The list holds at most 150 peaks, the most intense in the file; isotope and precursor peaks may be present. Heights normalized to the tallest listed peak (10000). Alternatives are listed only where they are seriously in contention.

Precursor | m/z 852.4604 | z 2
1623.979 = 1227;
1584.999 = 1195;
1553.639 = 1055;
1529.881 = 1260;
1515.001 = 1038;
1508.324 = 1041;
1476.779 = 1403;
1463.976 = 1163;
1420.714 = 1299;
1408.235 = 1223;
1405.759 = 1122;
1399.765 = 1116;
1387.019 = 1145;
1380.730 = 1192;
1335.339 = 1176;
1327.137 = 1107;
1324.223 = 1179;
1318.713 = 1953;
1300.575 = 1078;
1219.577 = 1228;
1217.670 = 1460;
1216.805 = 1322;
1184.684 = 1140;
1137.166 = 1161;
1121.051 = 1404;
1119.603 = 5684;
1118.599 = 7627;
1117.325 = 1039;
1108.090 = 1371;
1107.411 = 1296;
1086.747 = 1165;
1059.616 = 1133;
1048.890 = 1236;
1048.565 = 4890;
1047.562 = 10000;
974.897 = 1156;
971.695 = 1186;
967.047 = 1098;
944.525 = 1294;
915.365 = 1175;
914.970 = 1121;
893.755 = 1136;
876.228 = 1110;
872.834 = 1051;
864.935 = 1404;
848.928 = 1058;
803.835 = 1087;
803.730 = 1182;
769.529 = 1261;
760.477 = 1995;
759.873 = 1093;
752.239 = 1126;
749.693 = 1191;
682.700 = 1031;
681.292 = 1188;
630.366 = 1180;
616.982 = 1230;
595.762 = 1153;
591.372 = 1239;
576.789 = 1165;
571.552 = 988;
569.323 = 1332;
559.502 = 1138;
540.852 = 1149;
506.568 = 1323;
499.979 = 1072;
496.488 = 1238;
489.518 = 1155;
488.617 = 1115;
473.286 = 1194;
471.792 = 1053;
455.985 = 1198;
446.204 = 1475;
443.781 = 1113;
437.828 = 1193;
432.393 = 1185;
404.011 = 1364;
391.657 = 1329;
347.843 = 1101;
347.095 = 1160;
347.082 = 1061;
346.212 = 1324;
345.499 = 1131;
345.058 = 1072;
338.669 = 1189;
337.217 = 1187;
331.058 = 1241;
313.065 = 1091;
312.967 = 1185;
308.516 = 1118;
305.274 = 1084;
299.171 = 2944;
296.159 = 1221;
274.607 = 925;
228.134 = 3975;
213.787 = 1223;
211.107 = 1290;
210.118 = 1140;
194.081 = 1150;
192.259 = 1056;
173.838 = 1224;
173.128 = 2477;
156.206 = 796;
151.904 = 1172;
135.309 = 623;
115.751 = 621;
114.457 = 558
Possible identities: {"VQASTVAPFWDLTLR": "90%"}
Modified residues: none | Precursor error: +1.2 ppm | Explained intensity: 27% | Backbone bonds with an ion: 6 of 14 | Source protein: Peptidase M20 dimerisation domain-containing protein (CHLRE_13g607000v5, A0A2K3D1J2) | Residues: 546-560 | Stretches of unproven order: V1-Q2, P8-R15
Assignments: b2-NH3 (211.11) | b2 (228.13) | b3 (299.17) | y8 (1047.56) | y8 13C (1048.57) | y9 (1118.60) | y9 13C (1119.60) | y10 (1217.67) | y11 (1318.71) | y12 (1405.76) | y13 (1476.78)

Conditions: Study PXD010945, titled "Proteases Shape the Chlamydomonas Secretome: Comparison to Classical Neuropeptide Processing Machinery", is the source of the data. The sample analysed here came from Chlamydomonas reinhardtii. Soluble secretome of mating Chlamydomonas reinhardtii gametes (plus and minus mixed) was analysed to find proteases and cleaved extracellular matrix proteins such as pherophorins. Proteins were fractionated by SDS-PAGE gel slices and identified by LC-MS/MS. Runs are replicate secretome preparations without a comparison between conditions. Cleaved with trypsin. Spectrometer: Orbitrap Fusion.